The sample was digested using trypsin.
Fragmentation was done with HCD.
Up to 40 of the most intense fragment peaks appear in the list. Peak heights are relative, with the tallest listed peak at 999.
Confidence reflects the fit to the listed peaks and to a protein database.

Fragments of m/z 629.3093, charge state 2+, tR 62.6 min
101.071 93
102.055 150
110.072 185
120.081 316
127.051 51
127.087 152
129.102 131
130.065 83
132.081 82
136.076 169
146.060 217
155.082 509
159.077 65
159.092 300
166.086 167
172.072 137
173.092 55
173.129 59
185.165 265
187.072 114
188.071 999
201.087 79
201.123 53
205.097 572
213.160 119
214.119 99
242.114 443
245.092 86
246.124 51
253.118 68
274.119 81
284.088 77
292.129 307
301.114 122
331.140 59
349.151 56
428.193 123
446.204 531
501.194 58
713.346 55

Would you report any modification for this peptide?
No modification to report.

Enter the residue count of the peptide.
A total of 12 residues.

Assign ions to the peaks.
y1 205.097
y4 446.204
internal PGS 242.114
y2 292.129
imm. W 159.092
a2 185.165
imm. E 102.055
y4-H2O 428.193
internal NGE 301.114
b2 213.160
y2-H2O 274.119
y3-H2O 331.140
y3 349.151
b7 713.346

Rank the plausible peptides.
#1 IVNGEEAVPGSW, probability 99%

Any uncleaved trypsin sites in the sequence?
No, none.

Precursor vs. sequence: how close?
The calculated m/z equals 629.3091; accordingly, the error equals +0.3 ppm.

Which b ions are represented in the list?
b2 and b7.

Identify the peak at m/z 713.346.
mz=713.346; ion=b7; description=the first 7 residues (IVNGEEA), charge 1+